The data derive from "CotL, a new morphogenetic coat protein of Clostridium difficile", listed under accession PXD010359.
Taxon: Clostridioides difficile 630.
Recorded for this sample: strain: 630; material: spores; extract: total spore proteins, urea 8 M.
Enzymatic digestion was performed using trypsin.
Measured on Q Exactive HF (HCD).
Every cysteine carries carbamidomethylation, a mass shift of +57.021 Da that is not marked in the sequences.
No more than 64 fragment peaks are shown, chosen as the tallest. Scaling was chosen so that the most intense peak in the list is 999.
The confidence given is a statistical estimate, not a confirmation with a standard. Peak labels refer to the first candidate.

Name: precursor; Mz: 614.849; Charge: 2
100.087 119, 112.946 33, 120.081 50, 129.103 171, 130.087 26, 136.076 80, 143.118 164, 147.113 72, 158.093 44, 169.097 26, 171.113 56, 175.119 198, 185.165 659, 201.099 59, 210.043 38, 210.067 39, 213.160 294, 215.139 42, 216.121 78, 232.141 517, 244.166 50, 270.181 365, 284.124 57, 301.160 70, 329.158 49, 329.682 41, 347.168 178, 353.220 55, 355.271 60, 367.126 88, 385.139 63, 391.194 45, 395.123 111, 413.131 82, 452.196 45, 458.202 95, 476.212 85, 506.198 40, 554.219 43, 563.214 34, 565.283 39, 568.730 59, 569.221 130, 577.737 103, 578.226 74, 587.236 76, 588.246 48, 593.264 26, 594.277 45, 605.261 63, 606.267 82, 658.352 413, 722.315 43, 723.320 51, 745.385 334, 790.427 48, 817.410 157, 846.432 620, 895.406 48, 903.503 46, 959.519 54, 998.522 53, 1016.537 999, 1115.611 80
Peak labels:
ion	m/z
y1	175.12
y3	391.19
y6	658.35
y6 2+	329.68
y7	745.39
y8	846.43
y9	959.52
y10	1016.54
y11	1115.61
b2	213.16
b3	270.18
y1-NH3	158.09
y10-H2O	998.52
a2	185.17
internal GL-CO	143.12
internal PA	169.10
internal GL	171.11
internal LT	215.14
Candidates:
  IVGLTSPAVSER | 0.99
Calculated monoisotopic mass: 1227.6823 Da | Matched intensity: 55% | Cleavages seen: 8 of 11 | Protein: Transcriptional regulator, AsnC/Lrp family (CD630_35440, Q181E4) | Precursor neutral mass: 1227.683 Da | Stretches of unproven order: P7-V9, S10-E11